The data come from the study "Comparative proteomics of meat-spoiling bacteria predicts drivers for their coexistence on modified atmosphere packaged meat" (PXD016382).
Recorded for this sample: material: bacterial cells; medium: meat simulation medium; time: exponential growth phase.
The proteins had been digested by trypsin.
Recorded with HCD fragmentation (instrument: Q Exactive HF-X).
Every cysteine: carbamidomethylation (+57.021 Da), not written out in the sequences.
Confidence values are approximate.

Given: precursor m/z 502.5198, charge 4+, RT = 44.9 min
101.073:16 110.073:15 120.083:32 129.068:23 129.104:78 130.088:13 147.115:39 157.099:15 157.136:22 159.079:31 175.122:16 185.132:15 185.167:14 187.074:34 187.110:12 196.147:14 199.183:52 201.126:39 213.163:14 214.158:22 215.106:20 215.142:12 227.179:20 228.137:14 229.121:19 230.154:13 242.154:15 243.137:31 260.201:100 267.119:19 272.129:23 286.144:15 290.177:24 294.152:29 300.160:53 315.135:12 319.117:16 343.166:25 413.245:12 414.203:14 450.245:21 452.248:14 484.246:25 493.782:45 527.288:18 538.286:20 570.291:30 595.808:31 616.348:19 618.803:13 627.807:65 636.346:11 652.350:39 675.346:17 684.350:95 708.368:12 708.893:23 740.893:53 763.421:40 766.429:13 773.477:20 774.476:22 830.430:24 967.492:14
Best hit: AGVDALIIDTAHGHSVGVM(+15.99)K
Probability: 99%
Other contenders: none in contention
Mods: oxidation on M19
Chemical formula: C86H143N25O28S
Share of listed intensity explained: 53%
Species: Brochothrix thermosphacta
Neutral mass: 2006.050 Da
Residues whose order the peaks leave open: A1-G2, T10-A11, G13-H14, S15-V16, G17-V18
Peak annotations:
  101.073 a2
  110.073 imm H
  129.068 b2
  129.104 y1-H2O
  130.088 y1-NH3
  147.115 y1
  228.137 b3
  230.154 y2-CH4SO
  272.129 internal-GVD
  286.144 internal-VDA
  294.152 y2
  300.160 internal-DAL
  343.166 b4
  413.245 internal-DALI
  414.203 b5
  450.245 y4
  452.248 y9-CH4SO++
  484.246 y9++
  527.288 b6
  570.291 y11++
  595.808 y12-CH4SO++
  618.803 y12-H2O++
  627.807 y12++
  636.346 y6
  652.350 y13-CH4SO++
  675.346 y13-H2O++
  684.350 y13++
  708.893 y14-CH4SO++
  740.893 y14++
  766.429 y8-CH4SO
  830.430 y8
  967.492 y9